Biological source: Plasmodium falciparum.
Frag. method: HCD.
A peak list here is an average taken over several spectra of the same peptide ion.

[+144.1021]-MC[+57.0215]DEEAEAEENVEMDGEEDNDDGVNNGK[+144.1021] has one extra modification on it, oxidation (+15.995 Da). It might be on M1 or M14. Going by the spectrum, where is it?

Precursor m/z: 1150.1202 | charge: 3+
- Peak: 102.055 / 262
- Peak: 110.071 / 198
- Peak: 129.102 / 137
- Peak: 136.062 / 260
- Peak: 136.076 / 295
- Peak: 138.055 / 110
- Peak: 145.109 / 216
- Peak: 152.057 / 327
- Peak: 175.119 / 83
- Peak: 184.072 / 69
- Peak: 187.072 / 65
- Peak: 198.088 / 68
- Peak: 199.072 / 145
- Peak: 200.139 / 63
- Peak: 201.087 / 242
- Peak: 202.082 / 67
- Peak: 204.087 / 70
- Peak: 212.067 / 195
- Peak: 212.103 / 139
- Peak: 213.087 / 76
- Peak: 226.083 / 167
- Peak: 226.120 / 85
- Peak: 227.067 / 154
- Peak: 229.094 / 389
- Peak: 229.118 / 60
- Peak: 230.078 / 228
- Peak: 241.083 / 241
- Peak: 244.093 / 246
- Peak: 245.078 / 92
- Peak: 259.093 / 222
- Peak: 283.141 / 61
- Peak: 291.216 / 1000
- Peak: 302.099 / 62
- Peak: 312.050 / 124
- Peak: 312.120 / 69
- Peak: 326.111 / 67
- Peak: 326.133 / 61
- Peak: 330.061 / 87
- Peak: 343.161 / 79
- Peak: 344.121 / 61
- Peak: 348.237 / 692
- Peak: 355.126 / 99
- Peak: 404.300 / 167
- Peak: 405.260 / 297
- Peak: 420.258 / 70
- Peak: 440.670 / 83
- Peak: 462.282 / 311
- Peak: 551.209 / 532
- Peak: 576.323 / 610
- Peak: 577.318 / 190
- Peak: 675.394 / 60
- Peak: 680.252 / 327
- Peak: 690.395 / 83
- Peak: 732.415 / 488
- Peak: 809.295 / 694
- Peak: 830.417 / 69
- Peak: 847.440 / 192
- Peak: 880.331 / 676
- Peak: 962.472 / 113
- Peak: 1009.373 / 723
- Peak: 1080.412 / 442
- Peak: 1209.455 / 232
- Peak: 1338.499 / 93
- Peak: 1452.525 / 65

The modification is placed on M14, which gives [+144.1021]-MC[+57.0215]DEEAEAEENVEM[+15.9949]DGEEDNDDGVNNGK[+144.1021]. Fits M14, not M1: b5 at 809.295, b6 at 880.331 and b7 at 1009.373.

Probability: 99%
Identified fragments:
ion	m/z
y1	291.216
b7	1009.373
b5	809.295
y2	348.237
b6	880.331
y4	576.323
b3	551.209
y6	732.415
b8	1080.412
int. NN	229.094
b4	680.252
y3	462.282
imm. E	102.055
int. EN	244.093
int. EA	201.087
int. EE-H2O	241.083
b9	1209.455
int. DN	230.078
int. EE	259.093
whole tag	145.109
y7	847.440
y4 iso1	577.318
int. EN-H2O	226.083
int. DE-H2O	227.067
y8	962.472
b10	1338.499
int. DE	245.078
int. ENV	343.161
y7-NH3	830.417
int. DN-CO	202.082
int. GE	187.072
int. DGE	302.099
y5	675.394
int. VE	229.118